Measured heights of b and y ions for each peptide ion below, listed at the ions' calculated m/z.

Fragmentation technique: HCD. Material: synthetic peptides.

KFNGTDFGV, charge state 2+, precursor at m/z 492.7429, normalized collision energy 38
[118.086] 100 = y_1, [663.310] 91 = b_6, [175.108] 81 = y_2, [548.283] 9 = b_5, [276.171] 8 = b_2, [390.214] 7 = b_3, [447.235] 6 = b_4, [867.400] 5 = b_8, [322.176] 4 = y_3, [810.378] 3 = b_7
[332.158] 2 = b_6²⁺

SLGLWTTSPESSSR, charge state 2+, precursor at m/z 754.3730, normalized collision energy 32
[258.145] 100 = b_3, [951.438] 94 = y_9, [1137.517] 73 = y_10, [850.390] 55 = y_8, [662.310] 48 = y_6, [749.342] 39 = y_7, [201.123] 29 = b_2, [371.229] 17 = b_4, [436.215] 13 = y_4, [557.308] 12 = b_5
[1307.623] 11 = y_12, [175.119] 4 = y_1, [658.356] 4 = b_6, [349.183] 3 = y_3, [1250.601] 3 = y_11, [262.151] 2 = y_2, [569.262] 2 = y_10²⁺, [565.258] 2 = y_5, [375.175] 1 = y_7²⁺, [759.404] 1 = b_7
[846.436] 1 = b_8

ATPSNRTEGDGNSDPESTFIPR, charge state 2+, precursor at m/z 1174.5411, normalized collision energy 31
[946.499] 100 = y_8, [1402.583] 73 = b_14, [1029.460] 35 = b_10, [1319.623] 26 = y_12, [272.172] 8 = y_2, [1088.499] 7 = y_20²⁺, [720.404] 6 = y_6, [857.411] 6 = b_8, [1491.671] 5 = y_14, [1628.678] 3 = b_16
[385.256] 3 = y_3, [660.315] 2 = y_12²⁺

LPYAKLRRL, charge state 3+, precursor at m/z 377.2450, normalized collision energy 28
[508.822] 100 = y_8²⁺, [460.295] 48 = y_7²⁺, [378.764] 12 = y_6²⁺, [132.102] 6 = y_1, [374.207] 2 = b_3, [211.144] 1 = b_2, [343.245] 1 = y_5²⁺, [756.520] 1 = y_6

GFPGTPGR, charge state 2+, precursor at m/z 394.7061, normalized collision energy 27
[292.661] 100 = y_6²⁺, [584.315] 50 = y_6, [487.262] 31 = y_5, [329.193] 16 = y_3, [430.241] 9 = y_4, [175.119] 4 = y_1, [205.097] 4 = b_2, [215.624] 1 = y_4²⁺, [232.140] 1 = y_2, [366.195] 1 = y_7²⁺
[302.150] 1 = b_3

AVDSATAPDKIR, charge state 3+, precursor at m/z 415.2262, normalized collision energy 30
[628.378] 100 = y_5, [537.283] 43 = y_10²⁺, [800.462] 40 = y_7, [699.415] 40 = y_6, [314.692] 27 = y_5²⁺, [171.113] 24 = b_2, [416.298] 19 = y_3, [479.769] 17 = y_9²⁺, [436.253] 13 = y_8²⁺, [871.500] 11 = y_8
[350.211] 11 = y_6²⁺, [400.735] 10 = y_7²⁺, [175.119] 9 = y_1, [531.325] 7 = y_4, [286.140] 3 = b_3, [288.203] 3 = y_2, [586.817] 3 = y_11²⁺, [958.532] 1 = y_9, [1073.559] 1 = y_10

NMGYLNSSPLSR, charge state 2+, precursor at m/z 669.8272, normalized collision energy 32
[1093.564] 100 = y_10, [760.395] 97 = y_7, [873.479] 94 = y_8, [246.091] 88 = b_2, [303.112] 61 = b_3, [646.352] 43 = y_6, [1036.542] 30 = y_9, [472.288] 30 = y_4, [559.320] 26 = y_5, [466.175] 15 = b_4
[175.119] 10 = y_1, [262.151] 6 = y_2, [579.260] 3 = b_5, [1224.604] 2 = y_11, [375.235] 2 = y_3, [612.806] 1 = y_11²⁺

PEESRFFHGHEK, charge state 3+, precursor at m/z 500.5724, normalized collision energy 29
[701.829] 100 = y_11²⁺, [637.307] 77 = y_10²⁺, [677.302] 32 = b_11²⁺, [572.786] 21 = y_9²⁺, [227.103] 20 = b_2, [612.781] 18 = b_10²⁺, [147.113] 16 = y_1, [599.278] 12 = b_5, [470.236] 11 = y_4, [276.155] 10 = y_2
[515.741] 7 = b_8²⁺, [544.251] 6 = b_9²⁺, [607.295] 6 = y_5, [447.211] 5 = b_7²⁺, [356.145] 5 = b_3, [304.151] 4 = y_5²⁺, [893.415] 3 = b_7, [1087.496] 3 = b_9, [300.143] 3 = b_5²⁺, [373.677] 3 = b_6²⁺
[413.214] 3 = y_3, [1030.474] 2 = b_8, [754.363] 2 = y_6, [529.270] 1 = y_8²⁺

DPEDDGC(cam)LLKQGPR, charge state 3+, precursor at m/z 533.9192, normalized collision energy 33
[629.814] 100 = y_11²⁺, [694.335] 96 = y_12²⁺, [514.787] 66 = y_9²⁺, [585.347] 56 = y_5, [572.301] 54 = y_10²⁺, [457.252] 53 = y_4, [698.431] 40 = y_6, [329.193] 33 = y_3, [213.087] 28 = b_2, [811.515] 18 = y_7
[342.130] 15 = b_3, [293.177] 11 = y_5²⁺, [486.276] 9 = y_8²⁺, [742.862] 7 = y_13²⁺, [406.261] 7 = y_7²⁺, [457.157] 7 = b_4, [272.172] 6 = y_2, [175.119] 6 = y_1, [349.719] 5 = y_6²⁺, [1028.567] 5 = y_9
[971.545] 3 = y_8, [902.320] 2 = b_8, [789.236] 2 = b_7, [1143.594] 2 = y_10, [629.205] 1 = b_6, [229.130] 1 = y_4²⁺